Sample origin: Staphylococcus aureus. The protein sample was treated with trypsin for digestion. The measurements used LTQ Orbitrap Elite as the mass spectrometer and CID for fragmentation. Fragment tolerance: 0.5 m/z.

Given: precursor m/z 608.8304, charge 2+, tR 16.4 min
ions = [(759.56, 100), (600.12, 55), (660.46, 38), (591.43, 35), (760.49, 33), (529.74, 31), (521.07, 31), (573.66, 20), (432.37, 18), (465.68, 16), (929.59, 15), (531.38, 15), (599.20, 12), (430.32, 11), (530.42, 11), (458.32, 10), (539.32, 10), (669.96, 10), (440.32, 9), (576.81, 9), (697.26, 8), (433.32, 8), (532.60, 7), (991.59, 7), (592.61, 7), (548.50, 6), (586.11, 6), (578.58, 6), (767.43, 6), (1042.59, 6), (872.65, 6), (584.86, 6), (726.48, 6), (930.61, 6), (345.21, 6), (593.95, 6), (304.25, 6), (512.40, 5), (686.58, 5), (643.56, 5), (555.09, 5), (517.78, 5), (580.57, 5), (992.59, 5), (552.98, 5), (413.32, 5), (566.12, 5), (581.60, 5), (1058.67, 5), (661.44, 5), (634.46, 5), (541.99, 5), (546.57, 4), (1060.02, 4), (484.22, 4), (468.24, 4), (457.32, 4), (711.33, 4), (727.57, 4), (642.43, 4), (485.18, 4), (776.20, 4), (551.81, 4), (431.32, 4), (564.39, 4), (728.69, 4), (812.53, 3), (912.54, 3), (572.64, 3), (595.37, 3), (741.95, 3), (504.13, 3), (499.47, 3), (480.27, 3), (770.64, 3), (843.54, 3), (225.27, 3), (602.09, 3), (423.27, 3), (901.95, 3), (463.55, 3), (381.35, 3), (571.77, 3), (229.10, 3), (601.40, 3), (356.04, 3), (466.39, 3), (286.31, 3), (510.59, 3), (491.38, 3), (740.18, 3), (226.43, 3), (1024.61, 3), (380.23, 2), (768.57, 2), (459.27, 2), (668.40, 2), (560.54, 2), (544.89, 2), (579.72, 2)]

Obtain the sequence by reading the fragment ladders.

Neutral precursor mass: 1215.646 Da, from m/z 608.8304 at charge 2+.

y ions, from the C-terminus, starting at water plus a proton (19.018):
y2 304.25: +285.23 = a gap that could be E + R, or V + W
y3 432.37: +128.12 = K/Q
y4 531.38: +99.01 = V
y5 660.46: +129.08 = E
y6 759.56: +99.10 = V
y7 872.65: +113.09 = L/I
y8 929.59: +56.94 = G
y9 1058.67: +129.08 = E
From the last y ion to the intact peptide (MH+): 157.98 = a gap that could be A + S, or G + T

Beginning at a proton (1.007), read the b ions from the N-terminus:
b(n) 345.21: +344.20 = residues left unassigned
b(n) 458.32: +113.11 = L/I
b(n) 1042.59: +584.27 = residues left unassigned
Last b ion to whole peptide (MH+, less water): 156.05 = R

b 1042.59 plus y 304.25 differs from the neutral mass plus two protons by 129.18 = E

Reading, N- to C-terminus: {157.98}EGLVEV(K/Q)ER (unresolved stretches are given as masses). Mass does not tell L from I, so L stands for either.

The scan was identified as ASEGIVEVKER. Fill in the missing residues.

Gap 157.98 -> AS (158.069)
Its calculated mass is 1215.646 Da, and the precursor gives 1215.646.

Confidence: 99%
Labelled peaks:
  304.25 y2
  432.37 y3
  531.38 y4
  660.46 y5
  759.56 y6
  872.65 y7
  929.59 y8
  465.68 y8²⁺
  1058.67 y9
  529.74 y9²⁺
  573.66 y10²⁺
  345.21 b4
  458.32 b5
  1042.59 b10
  642.43 y5-H2O
  440.32 b5-H2O
  539.32 b6-H2O
  668.40 b7-H2O
  767.43 b8-H2O
  1024.61 b10-H2O
  430.32 a5
  600.12 precursor-H2O²⁺
  459.27 b5 13C
  661.44 y5 13C
  760.49 y6 13C
  768.57 b8-H2O 13C
  930.61 y8 13C